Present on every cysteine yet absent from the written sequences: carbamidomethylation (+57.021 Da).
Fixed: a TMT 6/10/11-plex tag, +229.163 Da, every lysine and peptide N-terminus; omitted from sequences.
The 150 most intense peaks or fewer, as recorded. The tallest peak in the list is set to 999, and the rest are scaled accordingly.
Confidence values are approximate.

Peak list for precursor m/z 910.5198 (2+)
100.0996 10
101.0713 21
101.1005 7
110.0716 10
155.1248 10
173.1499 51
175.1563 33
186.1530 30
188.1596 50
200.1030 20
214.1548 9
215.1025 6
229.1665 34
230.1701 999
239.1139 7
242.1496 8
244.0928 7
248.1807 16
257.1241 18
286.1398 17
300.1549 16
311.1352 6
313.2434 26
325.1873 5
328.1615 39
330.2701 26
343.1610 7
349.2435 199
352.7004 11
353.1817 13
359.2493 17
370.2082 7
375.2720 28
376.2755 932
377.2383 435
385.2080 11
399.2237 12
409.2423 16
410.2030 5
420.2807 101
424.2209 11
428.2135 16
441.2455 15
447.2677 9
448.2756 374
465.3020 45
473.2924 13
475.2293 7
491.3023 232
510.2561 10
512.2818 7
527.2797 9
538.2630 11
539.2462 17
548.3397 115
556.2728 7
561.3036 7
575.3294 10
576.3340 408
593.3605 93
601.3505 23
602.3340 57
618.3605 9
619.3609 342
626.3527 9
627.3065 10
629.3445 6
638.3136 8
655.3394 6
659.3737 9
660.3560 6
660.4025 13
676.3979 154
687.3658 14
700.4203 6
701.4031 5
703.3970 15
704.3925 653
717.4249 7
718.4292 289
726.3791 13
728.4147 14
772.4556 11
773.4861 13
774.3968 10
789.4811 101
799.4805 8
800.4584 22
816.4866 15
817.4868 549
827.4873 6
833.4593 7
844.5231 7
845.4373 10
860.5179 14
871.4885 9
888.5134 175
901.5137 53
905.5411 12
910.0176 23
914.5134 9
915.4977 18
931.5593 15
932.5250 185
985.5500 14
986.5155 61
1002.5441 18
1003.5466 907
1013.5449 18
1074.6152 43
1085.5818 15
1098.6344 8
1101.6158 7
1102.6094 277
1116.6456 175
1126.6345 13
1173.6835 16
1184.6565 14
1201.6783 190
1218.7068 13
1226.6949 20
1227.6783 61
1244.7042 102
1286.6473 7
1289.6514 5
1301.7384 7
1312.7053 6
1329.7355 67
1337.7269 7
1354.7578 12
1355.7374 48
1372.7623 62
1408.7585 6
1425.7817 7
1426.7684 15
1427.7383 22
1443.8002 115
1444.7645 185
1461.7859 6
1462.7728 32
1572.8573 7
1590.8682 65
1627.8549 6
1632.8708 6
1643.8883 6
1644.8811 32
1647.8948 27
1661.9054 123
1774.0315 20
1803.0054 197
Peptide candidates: {"FAQQIADVVQDK": "very high"}
Mass error: +0.3 ppm | Residues whose order the peaks leave open: I5-A6
Fragment ions: 376.2755 -> y1, 491.3023 -> y2, 619.3609 -> y3, 718.4292 -> y4, 932.5250 -> y6, 1116.6456 -> y8, 1244.7042 -> y9, 1372.7623 -> y10, 1443.8002 -> y11, 377.2383 -> b1, 448.2756 -> b2, 576.3340 -> b3, 704.3925 -> b4, 888.5134 -> b6, 1003.5466 -> b7, 1102.6094 -> b8, 1201.6783 -> b9, 1329.7355 -> b10, 1444.7645 -> b11, 359.2493 -> y1-NH3, 473.2924 -> y2-H2O, 601.3505 -> y3-H2O, 602.3340 -> y3-NH3, 700.4203 -> y4-H2O, 701.4031 -> y4-NH3, 914.5134 -> y6-H2O, 915.4977 -> y6-NH3, 985.5500 -> y7-H2O, 1098.6344 -> y8-H2O, 1226.6949 -> y9-H2O, 1227.6783 -> y9-NH3, 1354.7578 -> y10-H2O, 1355.7374 -> y10-NH3, 1425.7817 -> y11-H2O, 687.3658 -> b4-NH3, 871.4885 -> b6-NH3, 986.5155 -> b7-NH3, 1085.5818 -> b8-NH3, 1184.6565 -> b9-NH3, 1312.7053 -> b10-NH3, 1427.7383 -> b11-NH3, 349.2435 -> a1, 420.2807 -> a2, 548.3397 -> a3, 676.3979 -> a4, 860.5179 -> a6, 1074.6152 -> a8, 1173.6835 -> a9, 1301.7384 -> a10, 901.5137 -> precursor-H2O^2, 200.1030 -> internal AQ, 214.1548 -> internal QI-CO, 215.1025 -> internal DV, 242.1496 -> internal QI, 244.0928 -> internal QD, 257.1241 -> internal QQ, 286.1398 -> internal ADV, 300.1549 -> internal IAD, 328.1615 -> internal AQQ, 343.1610 -> internal VQD, 370.2082 -> internal QQI, 385.2080 -> internal ADVV, 399.2237 -> internal IADV, 428.2135 -> internal QIAD, 441.2455 -> internal AQQI, 101.0713 -> immonium Q, 230.1701 -> whole tag

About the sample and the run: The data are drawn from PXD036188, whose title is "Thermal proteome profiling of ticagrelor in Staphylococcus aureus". Taxon: Staphylococcus aureus. Sample conditions: tmt mix: ticagrelor doses and temperatures (2D thermal proteome profiling). The proteins underwent trypsin digestion. The instrument used was Q Exactive.